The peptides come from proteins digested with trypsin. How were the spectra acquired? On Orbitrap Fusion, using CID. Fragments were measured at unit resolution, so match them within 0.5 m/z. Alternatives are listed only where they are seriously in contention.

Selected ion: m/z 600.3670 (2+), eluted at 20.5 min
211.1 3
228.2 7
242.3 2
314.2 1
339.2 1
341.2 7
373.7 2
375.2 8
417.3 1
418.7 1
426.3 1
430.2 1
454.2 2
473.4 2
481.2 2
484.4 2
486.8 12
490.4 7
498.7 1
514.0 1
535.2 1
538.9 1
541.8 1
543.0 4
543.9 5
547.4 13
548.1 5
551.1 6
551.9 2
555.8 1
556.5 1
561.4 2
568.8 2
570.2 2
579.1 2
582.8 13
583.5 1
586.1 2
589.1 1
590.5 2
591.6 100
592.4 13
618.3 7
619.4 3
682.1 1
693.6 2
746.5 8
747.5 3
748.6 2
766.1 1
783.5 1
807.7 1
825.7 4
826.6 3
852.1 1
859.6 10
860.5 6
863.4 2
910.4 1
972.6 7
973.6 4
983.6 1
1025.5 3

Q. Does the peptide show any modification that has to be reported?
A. No, none.

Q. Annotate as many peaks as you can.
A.
591.6: precursor-H2O++
582.8: b(5)
486.8: y(8)++
859.6: y(7)
746.5: y(6)
375.2: y(3)
618.3: y(5)
228.2: b(2)
341.2: b(3)
972.6: y(8)
490.4: y(4)
551.1: y(9)++
860.5: y(7) iso1
825.7: b(7)
973.6: y(8) iso1
619.4: y(5) iso1
747.5: y(6) iso1
1025.5: b(9)
211.1: b(2)-NH3
373.7: y(6)++

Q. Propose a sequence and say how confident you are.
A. {"VQIIKKDAER": "almost certain, 99%"}

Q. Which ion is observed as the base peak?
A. The ion observed at m/z 591.6 is precursor-H2O++. It represents the whole peptide after loss of water.